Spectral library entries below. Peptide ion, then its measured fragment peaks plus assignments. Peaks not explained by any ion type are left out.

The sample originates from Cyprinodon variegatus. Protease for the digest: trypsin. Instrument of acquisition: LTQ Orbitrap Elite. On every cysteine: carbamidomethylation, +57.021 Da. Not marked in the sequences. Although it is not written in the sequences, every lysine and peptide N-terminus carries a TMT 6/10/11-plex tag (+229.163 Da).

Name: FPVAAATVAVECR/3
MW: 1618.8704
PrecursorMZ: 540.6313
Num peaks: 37
115.09 3 int(AA-28)
133.04 4 imm C(cam)
143.08 4 int(AA)
143.12 10 int(VA-28)
158.09 7 y_1-17
171.11 7 int(VA)
173.13 13 int(TV-28)
175.12 12 y_1
201.12 7 int(TV)
229.12 3 int(VE)
230.17 40 tag ion
268.17 3 int(PVA)
272.07 5 int(EC-18)
272.16 6 int(ATV)
290.08 3 int(EC)
318.12 24 y_2-17
335.15 26 y_2
349.24 15 a_1
377.24 72 b_1
447.17 7 y_3-17
464.19 14 y_3
474.29 8 b_2
545.37 10 a_3
563.26 25 y_4
573.36 57 b_3
616.40 10 a_4
634.30 71 y_5
644.40 100 b_4
687.44 9 a_5
715.43 45 b_5
733.37 25 y_6
758.48 4 a_6
786.47 18 b_6
834.41 13 y_7
869.51 12 b_7-18
887.51 5 b_7
905.45 6 y_8
Confidence in the match: 99%